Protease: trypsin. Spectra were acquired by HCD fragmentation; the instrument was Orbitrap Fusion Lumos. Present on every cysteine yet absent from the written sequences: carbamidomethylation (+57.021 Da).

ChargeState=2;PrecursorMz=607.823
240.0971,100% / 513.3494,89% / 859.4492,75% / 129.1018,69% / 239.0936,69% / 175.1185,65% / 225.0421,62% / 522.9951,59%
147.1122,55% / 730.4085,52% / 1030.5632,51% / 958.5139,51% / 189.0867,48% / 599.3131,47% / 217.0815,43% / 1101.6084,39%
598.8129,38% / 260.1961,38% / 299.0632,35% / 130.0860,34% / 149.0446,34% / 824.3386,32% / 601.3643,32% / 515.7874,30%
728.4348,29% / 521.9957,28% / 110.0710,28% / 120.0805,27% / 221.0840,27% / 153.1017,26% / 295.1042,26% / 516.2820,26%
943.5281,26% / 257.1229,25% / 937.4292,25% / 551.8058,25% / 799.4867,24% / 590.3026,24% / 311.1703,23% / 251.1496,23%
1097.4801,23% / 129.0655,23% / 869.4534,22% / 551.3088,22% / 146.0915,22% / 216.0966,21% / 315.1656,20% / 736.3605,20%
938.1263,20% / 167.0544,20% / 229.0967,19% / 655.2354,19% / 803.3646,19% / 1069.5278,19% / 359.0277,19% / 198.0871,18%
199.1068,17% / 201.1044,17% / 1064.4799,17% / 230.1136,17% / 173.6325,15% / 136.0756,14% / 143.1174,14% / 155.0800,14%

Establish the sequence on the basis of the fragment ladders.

The 2+ precursor at m/z 607.823 corresponds to a neutral mass of 1213.631 Da.

Start at 19.018 (water plus a proton) and follow the y series from the C-terminus:
y1 147.1122: +128.0944 = K
y2 260.1961: +113.0839 = L/I
y? 601.3643: +341.1682 = a gap, not read here
y? 730.4085: +129.0442 = E
y? 859.4492: +129.0407 = E
y? 958.5139: +99.0647 = V
The whole peptide (MH+) lies 256.12 above the last y ion, matching a mass that would fit Q + Q

The steps fix <256.12>VEE<341.1682>LK, where a mass stands for residues that they leave open. L stands for leucine or isoleucine, which have the same mass.

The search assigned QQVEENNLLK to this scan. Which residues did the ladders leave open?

Gap 256.12 -> QQ (256.117)
Gap 341.1682 -> NNL (341.170)
The whole peptide comes to 1213.630 Da, against 1213.631 measured.

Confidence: confident
What each peak is:
y1 147.1122
y2 260.1961
y5 601.3643
y6 730.4085
y7 859.4492
y8 958.5139
b2 257.1229
y1-H2O 129.1018
y1-NH3 130.0860
b2-NH3 240.0971
b8-H2O 937.4292
precursor-H2O++ 598.8129
precursor-H2O++ 13C 599.3131
Further peaks fit a co-eluting peptide: SEILHSSNNDPMASGSASQPLKR [z=4] - y1 175.1185, b2 217.0815, y4 513.3494, y6 728.4348, y9 943.5281, y10 1030.5632, b10 1097.4801